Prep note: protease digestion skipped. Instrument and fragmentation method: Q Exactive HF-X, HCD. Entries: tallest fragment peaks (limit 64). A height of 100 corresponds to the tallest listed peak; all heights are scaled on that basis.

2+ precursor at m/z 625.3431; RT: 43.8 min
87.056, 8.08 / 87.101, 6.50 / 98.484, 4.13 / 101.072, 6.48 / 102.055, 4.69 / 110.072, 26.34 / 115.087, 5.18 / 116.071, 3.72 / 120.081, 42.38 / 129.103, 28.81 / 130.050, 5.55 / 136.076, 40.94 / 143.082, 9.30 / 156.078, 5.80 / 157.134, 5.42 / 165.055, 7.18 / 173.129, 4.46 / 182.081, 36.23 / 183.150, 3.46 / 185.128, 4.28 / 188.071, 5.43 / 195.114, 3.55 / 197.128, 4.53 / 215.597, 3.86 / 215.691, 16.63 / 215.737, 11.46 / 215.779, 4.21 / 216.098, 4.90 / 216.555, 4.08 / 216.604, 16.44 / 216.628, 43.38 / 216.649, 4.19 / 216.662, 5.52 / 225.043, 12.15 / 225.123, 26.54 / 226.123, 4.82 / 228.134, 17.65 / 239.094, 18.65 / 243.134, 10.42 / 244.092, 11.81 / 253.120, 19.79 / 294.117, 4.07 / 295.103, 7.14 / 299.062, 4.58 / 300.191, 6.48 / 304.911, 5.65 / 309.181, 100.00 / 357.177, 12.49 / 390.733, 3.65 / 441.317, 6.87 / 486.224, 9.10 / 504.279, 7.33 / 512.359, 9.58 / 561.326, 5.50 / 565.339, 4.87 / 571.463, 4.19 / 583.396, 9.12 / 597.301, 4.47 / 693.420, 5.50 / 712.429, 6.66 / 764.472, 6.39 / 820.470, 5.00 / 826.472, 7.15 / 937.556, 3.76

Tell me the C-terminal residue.
The residue is tyrosine (Y).

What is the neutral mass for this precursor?
A neutral mass of 1248.672 Da follows from (m/z − 1.00728) × 2.

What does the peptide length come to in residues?
A total of 11 residues.

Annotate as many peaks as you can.
182.081: y1
253.120: y2
565.339: y5
693.420: y6
764.472: y7
504.279: y9 2+
130.050: b1
243.134: b2
357.177: b3
486.224: b4
225.123: b2-H2O
102.055: a1
441.317: internal AKKI
87.056: imm(N)
136.076: imm(Y)

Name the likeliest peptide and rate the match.
[Acetyl]-SLNEAKKIAAY
Assignment confidence: 99%

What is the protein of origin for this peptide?
ribose-5-phosphate isomerase (HERILL_LOCUS12163, A0A7R8YZ45), residues 2 to 12.

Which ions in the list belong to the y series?
y1, y2, y5, y6, y7 and y9.

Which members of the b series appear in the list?
b1, b2, b3 and b4.

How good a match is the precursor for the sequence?
Against the calculated m/z of 625.3430, the error is +0.2 ppm.